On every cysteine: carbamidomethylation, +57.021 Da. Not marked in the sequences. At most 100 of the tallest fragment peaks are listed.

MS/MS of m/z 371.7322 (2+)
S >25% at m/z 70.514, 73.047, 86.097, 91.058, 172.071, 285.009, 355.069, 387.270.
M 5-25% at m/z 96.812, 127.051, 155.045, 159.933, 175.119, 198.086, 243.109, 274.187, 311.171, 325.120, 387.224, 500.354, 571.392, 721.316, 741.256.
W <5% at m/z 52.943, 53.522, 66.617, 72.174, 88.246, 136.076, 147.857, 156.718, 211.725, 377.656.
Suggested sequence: GNAILVR (prob. 99%)
Mods: none
Formula: C32H59N11O9
Intensity explained: 30%
Protein match: Peptidyl-glycine alpha-amidating monooxygenase (PAM, P19021)
Taxon: Homo sapiens
What each peak is: 387.270 is y3 | 172.071 is b2 | 86.097 is Imm-L/I | 500.354 is y4 | 175.119 is y1 | 571.392 is y5 | 243.109 is b3 | 274.187 is y2 | 155.045 is b2-NH3

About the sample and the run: Source species: Homo sapiens. Recorded for this sample: material: cerebrospinal fluid. Digestion protease: trypsin. Mass spectrometer used: Q Exactive. Charge deconvolution was applied to those fragments whose charge was readable.